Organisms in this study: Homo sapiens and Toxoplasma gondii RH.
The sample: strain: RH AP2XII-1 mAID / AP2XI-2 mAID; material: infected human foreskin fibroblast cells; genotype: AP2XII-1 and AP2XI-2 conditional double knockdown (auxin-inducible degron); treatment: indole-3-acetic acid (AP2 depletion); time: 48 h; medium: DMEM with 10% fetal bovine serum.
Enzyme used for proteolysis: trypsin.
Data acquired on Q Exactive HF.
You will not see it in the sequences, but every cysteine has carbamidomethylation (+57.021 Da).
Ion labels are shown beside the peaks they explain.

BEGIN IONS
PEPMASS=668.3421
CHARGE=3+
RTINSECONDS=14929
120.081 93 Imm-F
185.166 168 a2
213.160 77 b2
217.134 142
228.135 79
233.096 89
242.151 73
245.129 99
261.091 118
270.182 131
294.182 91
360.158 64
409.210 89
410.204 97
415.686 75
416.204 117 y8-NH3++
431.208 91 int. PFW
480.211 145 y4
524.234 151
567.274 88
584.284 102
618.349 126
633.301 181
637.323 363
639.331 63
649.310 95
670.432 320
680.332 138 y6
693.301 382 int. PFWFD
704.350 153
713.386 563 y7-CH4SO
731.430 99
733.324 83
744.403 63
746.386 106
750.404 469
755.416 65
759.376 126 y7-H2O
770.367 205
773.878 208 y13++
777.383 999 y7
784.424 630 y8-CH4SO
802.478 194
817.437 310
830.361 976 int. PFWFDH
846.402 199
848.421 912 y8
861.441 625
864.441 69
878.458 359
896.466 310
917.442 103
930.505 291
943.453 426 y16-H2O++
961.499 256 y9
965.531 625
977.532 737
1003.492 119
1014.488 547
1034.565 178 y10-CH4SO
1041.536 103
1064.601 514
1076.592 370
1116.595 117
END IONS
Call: VLPFWFDHIAPSIM[Oxidation]EGK, 90%
Mods: oxidation on M14; Molecular formula: C96H139N21O24S; Monoisotopic mass: 2002.0023 Da; Error: +1.1 ppm; Share of listed intensity explained: 41%; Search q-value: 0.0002; Observed mass: 2002.004 Da; Order taken from the database: V1-L2, P3-F4, W5-H8, S12-I13, M14-K17
Probably co-isolated: GLVVYALESLAAK [z=2] - 270.18 b3, 618.35 y6, 731.43 y7, 965.53 y9, 1064.60 y10